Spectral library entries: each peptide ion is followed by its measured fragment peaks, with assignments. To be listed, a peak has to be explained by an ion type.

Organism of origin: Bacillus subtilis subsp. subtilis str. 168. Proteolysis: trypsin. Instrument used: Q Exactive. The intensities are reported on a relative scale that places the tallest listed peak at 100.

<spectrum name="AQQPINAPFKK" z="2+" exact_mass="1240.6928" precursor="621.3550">
<mz_values>101.071 129.102 130.086 147.113 172.108 183.077 186.088 200.103 245.128 257.124 275.210 276.172 311.137 325.189 328.162 373.224 396.226 519.330 590.363 704.411 914.549 1025.573 1042.600</mz_values>
<intensity_values>34 29 7 13 2 42 9 82 7 6 8 2 8 7 14 16 8 29 5 6 100 23 5</intensity_values>
<ann>"immonium Q" "y1-H2O" "y1-NH3" "y1" "a2" "b2-NH3" "NA internal" "b2" "PF internal" "QQ internal" "y2" "FK internal" "b3-NH3" "PIN internal" "b3" "PFK internal" "PINA internal" "y4" "y5" "y6" "y8" "y9-NH3" "y9"</ann>
</spectrum>
Confidence in the match: 99%

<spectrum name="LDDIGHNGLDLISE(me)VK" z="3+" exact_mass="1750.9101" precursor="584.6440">
<mz_values>110.072 129.102 130.087 147.113 167.093 195.088 201.124 203.102 215.140 229.118 231.062 231.096 243.134 246.181 308.171 309.130 344.144 371.228 389.239 423.198 476.272 589.356 648.354 702.434 817.470 822.374 935.445 987.580 1033.453 1050.489 1101.611 1638.822</mz_values>
<intensity_values>66 37 28 59 16 32 100 9 17 63 7 27 9 43 8 9 28 10 7 7 87 43 9 17 30 26 7 21 7 39 28 14</intensity_values>
<ann>"immonium H" "y1-H2O" "y1-NH3" "y1" "GH-CO internal" "GH internal" "a2" "SE(me)-CO internal" "E(me)V-CO internal" "b2" "DD internal" "SE(me) internal" "E(me)V internal" "y2" "IGH internal" "GHN internal" "b3" "y3-H2O" "y3" "DIGH internal" "y4" "y5" "y12(2+)" "y6" "y7" "b8" "b9" "y9" "b10-NH3" "b10" "y10" "y15"</ann>
</spectrum>
Confidence in the match: 90%

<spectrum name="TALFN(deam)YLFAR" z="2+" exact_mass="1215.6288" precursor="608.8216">
<mz_values>120.081 136.076 145.097 155.081 157.134 173.092 175.119 185.129 191.118 219.113 233.165 246.155 261.159 268.165 286.176 393.224 506.311 669.371 784.399 931.469 1044.546</mz_values>
<intensity_values>60 51 91 6 17 100 33 9 4 6 20 5 5 7 19 17 7 37 61 57 38</intensity_values>
<ann>"immonium F" "immonium Y" "a2" "b2-H2O" "AL-CO internal" "b2" "y1" "AL internal" "FA-CO internal" "FA internal" "LF-CO internal" "y2" "LF internal" "b3-H2O" "b3" "y3" "y4" "y5" "y6" "y7" "y8"</ann>
</spectrum>
Confidence in the match: 99%

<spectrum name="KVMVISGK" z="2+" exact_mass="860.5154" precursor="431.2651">
<mz_values>101.108 129.103 130.087 147.113 186.123 187.108 204.135 211.143 273.155 291.166 404.252 503.318 634.360 733.426</mz_values>
<intensity_values>4 100 18 39 4 8 12 5 3 31 16 4 28 20</intensity_values>
<ann>"a1" "y1-H2O" "y1-NH3" "y1" "y2-H2O" "y2-NH3" "y2" "b2-NH3" "y3-H2O" "y3" "y4" "y5" "y6" "y7"</ann>
</spectrum>
Confidence in the match: 99%